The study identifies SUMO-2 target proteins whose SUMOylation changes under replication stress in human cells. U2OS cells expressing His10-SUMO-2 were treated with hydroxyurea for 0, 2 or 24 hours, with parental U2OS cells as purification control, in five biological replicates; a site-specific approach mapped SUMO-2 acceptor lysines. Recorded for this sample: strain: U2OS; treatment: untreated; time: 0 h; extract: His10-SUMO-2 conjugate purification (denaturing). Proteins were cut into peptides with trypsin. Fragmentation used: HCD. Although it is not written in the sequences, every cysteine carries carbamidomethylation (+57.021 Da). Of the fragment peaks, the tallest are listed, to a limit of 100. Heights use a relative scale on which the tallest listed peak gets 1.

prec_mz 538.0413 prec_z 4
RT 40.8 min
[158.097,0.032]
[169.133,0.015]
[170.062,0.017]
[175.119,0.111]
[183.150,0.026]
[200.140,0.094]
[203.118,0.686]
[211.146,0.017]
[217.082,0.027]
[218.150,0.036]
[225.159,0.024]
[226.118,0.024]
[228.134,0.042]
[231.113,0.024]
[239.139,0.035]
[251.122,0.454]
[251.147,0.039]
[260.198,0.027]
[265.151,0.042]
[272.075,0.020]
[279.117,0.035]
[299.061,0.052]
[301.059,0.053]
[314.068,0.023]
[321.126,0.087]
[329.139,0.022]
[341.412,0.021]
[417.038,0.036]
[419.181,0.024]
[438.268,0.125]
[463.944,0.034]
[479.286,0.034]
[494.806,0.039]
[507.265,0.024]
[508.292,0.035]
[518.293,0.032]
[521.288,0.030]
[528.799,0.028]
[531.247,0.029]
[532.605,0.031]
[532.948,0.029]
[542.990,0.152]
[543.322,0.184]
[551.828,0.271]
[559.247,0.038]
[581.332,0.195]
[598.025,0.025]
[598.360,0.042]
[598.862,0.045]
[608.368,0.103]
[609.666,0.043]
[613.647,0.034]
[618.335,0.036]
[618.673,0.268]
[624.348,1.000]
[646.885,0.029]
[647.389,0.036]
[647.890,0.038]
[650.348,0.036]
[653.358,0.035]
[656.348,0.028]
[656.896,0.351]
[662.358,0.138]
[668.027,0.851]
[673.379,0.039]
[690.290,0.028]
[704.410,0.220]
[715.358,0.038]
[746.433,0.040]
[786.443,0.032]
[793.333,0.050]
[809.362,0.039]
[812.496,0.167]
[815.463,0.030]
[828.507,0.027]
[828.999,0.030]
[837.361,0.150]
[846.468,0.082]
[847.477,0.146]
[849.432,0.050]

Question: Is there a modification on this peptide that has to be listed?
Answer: None to report.

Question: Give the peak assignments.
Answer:
- 175.12: y1 +R
- 508.29: y4 +LGY
- 704.41: y6 +PV
- 494.81: y8++ +KR
- 551.83: y9++ +N
- 608.37: y10++ +I
- 656.90: y11++ +P
- 438.27: y11+++
- 542.99: y14+++ +RGT
- 581.33: y15+++ +D
- 624.35: y16+++ +E
- 668.03: y17+++ +M
- 279.12: b2 +FM
- 837.36: b7
- 419.18: b7++
- 251.12: a2
- 809.36: a7
- 183.15: internal-PI-CO
- 200.14: internal-IN-CO
- 211.15: internal-PI
- 228.13: internal-IN
- 543.32: y14+++ iso1

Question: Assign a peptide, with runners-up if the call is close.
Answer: FMEDRGTPINKRPVLGYR [99%]

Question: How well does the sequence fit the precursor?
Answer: Calc. m/z 538.0388, error +4.6 ppm.

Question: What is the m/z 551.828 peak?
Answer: m/z 551.828 represents y9++, namely the last 9 residues (NKRPVLGYR), charge 2+.

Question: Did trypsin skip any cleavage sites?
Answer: The peptide has 2, after R5 and K11.

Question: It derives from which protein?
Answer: AT-rich interactive domain-containing protein 4B (ARID4B, Q4LE39), residues 319 to 336.